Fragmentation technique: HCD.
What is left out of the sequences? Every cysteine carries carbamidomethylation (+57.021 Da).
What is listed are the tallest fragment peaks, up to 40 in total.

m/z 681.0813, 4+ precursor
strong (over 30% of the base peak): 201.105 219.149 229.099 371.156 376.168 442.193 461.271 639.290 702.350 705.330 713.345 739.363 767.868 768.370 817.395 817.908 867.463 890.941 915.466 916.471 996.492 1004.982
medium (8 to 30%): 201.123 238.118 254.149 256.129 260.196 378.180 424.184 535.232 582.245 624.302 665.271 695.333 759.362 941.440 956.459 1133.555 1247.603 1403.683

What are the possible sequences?
ISAPSADAPMFVMGVNHEKYDNSLK [high, 99%]

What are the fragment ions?
201.11 (internal PM-CO), 201.12 (b2), 229.10 (internal PM), 238.12 (internal SAP-H2O), 254.15 (b3-H2O), 256.13 (internal SAP), 260.20 (y2), 371.16 (internal PSAD), 376.17 (internal PMF), 442.19 (internal PSADA), 461.27 (y4), 624.30 (y10^2), 695.33 (b8-H2O), 702.35 (y12^2), 713.35 (b8), 739.36 (y6), 759.36 (y13-NH3^2), 767.87 (y13^2), 768.37 (y13^2 13C), 817.40 (y14^2), 867.46 (y7), 890.94 (y15^2), 941.44 (b10), 956.46 (y16^2), 996.49 (y8), 1004.98 (y17^2), 1133.56 (y9), 1247.60 (y10), 1403.68 (y12)